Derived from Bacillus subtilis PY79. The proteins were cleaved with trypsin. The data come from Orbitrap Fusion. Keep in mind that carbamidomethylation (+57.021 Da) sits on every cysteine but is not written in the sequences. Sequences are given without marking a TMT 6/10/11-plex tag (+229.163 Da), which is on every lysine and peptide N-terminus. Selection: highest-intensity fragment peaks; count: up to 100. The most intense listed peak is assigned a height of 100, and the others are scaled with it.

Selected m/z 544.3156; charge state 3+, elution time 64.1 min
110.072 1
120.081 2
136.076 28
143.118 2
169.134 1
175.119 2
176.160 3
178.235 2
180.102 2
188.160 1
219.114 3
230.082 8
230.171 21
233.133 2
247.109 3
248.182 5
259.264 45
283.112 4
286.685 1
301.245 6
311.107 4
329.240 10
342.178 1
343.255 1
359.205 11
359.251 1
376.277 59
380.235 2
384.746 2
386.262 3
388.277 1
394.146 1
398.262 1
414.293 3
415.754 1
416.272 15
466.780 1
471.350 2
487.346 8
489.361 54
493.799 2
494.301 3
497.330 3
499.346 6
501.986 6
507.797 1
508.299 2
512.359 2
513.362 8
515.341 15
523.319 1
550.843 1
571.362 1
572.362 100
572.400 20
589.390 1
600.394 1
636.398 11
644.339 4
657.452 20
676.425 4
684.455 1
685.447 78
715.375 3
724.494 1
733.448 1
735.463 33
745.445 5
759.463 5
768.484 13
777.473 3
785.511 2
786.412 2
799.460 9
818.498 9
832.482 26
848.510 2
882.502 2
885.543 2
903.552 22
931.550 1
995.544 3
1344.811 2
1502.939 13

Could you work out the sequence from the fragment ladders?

Neutral precursor mass: 1629.925 Da, from m/z 544.3156 at charge 3+.

y series, read from the C-terminus, beginning at water plus a proton (19.018):
y1 376.277: +357.259 = K(+229.16)
y2 489.361: +113.084 = L/I
y3 636.398: +147.037 = M(+15.99)
y4 799.460: +163.062 = Y
The whole peptide (MH+) lies 831.47 above the last y ion, matching a gap that this step does not resolve

Here is the b series, read from the N-terminus and starting from a proton (1.007):
b1 329.240: +328.233 = V with the terminal +229.16
b2 416.272: +87.032 = S
b3 515.341: +99.069 = V
b4 572.362: +57.021 = G
b5 685.447: +113.085 = L/I
b6 832.482: +147.035 = M(+15.99)
b7 995.544: +163.062 = Y
Final b -> MH+ less water: 617.38 = a gap that this step does not resolve

The matched peptide is VSVGIM[+15.9949]YM[+15.9949]IK, calculated mass 1629.924 Da. Caveat: nothing in these steps tells L from I.

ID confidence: 0.99
Matched peaks:
572.362 → b(4)
685.447 → b(5)
376.277 → y(1)
489.361 → y(2)
735.463 → y(4)-CH4SO
136.076 → Y immonium
832.482 → b(6)
230.171 → intact tag
572.400 → y(3)-CH4SO
657.452 → a(5)
515.341 → b(3)
416.272 → b(2)
768.484 → b(6)-CH4SO
636.398 → y(3)
329.240 → b(1)
799.460 → y(4)
487.346 → a(3)
301.245 → a(1)
311.107 → internal-M[+15.9949]Y
283.112 → internal-M[+15.9949]Y-CO
995.544 → b(7)
497.330 → b(3)-H2O
471.350 → y(2)-H2O
882.502 → y(5)-CH4SO
359.251 → y(1)-NH3
931.550 → b(7)-CH4SO
388.277 → a(2)
398.262 → b(2)-H2O